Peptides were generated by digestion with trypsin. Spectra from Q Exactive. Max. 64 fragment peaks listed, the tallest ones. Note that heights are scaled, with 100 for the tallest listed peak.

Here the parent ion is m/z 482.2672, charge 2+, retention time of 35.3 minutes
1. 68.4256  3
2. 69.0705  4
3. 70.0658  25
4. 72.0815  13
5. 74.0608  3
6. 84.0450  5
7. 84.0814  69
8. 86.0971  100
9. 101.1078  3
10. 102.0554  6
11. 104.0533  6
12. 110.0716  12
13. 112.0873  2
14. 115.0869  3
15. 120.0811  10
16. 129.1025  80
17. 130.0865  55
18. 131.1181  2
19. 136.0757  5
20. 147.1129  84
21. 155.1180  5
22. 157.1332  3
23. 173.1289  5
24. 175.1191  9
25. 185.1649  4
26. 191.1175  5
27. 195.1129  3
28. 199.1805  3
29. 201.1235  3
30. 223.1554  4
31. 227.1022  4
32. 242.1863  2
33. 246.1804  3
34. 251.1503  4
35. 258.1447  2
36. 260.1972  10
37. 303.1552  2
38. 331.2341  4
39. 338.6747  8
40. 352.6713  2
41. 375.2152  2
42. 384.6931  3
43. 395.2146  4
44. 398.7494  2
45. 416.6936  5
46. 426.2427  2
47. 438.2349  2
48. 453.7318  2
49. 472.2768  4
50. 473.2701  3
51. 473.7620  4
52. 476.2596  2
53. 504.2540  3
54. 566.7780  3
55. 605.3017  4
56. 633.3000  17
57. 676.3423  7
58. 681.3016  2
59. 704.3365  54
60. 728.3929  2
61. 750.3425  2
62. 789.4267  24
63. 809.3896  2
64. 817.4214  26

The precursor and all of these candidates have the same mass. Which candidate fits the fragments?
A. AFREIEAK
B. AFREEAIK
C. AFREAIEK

B.

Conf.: confident
Fragment assignments:
mz,ion
84.0450,imm. E-H2O
84.0814,imm. K-NH3
86.0971,imm. L/I
101.1078,imm. K
102.0554,imm. E
112.0873,imm. R-NH3
120.0811,imm. F
129.1025,y1-H2O
130.0865,y1-NH3
147.1129,y1
191.1175,a2
242.1863,y2-H2O
260.1972,y2
331.2341,y3
352.6713,b6++
375.2152,b3
438.2349,y7-NH3++
476.2596,a4
504.2540,b4
605.3017,a5
633.3000,b5
676.3423,a6
704.3365,b6
728.3929,y6-NH3
789.4267,a7
817.4214,b7